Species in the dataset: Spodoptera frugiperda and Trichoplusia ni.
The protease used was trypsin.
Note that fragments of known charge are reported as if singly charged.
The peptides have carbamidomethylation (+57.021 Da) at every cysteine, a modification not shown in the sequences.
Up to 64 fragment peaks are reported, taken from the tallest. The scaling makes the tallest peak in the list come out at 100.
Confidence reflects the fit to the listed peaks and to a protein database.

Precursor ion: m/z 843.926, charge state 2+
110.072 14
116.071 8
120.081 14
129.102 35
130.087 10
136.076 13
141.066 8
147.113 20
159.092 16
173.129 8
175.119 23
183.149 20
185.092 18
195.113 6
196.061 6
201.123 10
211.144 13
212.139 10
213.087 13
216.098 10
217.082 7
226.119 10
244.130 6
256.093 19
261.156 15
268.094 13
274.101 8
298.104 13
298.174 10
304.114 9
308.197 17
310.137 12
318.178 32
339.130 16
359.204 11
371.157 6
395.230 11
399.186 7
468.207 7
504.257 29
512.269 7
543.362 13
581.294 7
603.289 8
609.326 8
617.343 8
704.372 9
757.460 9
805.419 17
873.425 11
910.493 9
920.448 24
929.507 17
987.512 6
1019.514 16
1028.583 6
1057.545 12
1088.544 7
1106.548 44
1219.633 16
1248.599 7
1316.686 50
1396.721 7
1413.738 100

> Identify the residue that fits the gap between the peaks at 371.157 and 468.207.
The gap is 97.050, which matches proline (P), residue mass 97.053.

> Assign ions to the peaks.
ion	m/z
y1 +K	147.113
y2 +N	261.156
y3 +G	318.178
y4 +W	504.257
y5 +L	617.343
y6 +S	704.372
y7 +T	805.419
y8 +D	920.448
y9 +V	1019.514
y10 +S	1106.548
y11 +L	1219.633
y12 +P	1316.686
y13 +P	1413.738
b3 +ASD	274.101
b4 +P	371.157
b5 +P	468.207
b6 +L	581.294
y1-H2O	129.102
y1-NH3	130.087
y2-NH3	244.130
y10-H2O	1088.544
y13-NH3	1396.721
b2-H2O	141.066
b3-H2O	256.093
internal LS-CO	173.129
internal PL-CO	183.149
internal DP-CO	185.092
internal PP	195.113
internal LS	201.123
internal PL	211.144
internal DP	213.087
internal DT	217.082
internal PLS	298.174
internal DTS	304.114
internal PPL	308.197
internal DPP	310.137
internal PPLS	395.230
internal PLSVD	512.269
internal PPLSVD	609.326
W immonium	159.092

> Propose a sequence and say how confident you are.
ASDPPLSVDTSLWGNK
Reliability: 0.90

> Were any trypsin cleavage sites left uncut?
Missed sites: 0.

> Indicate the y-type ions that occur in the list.
y1, y2, y3, y4, y5, y6, y7, y8, y9, y10, y11, y12 and y13.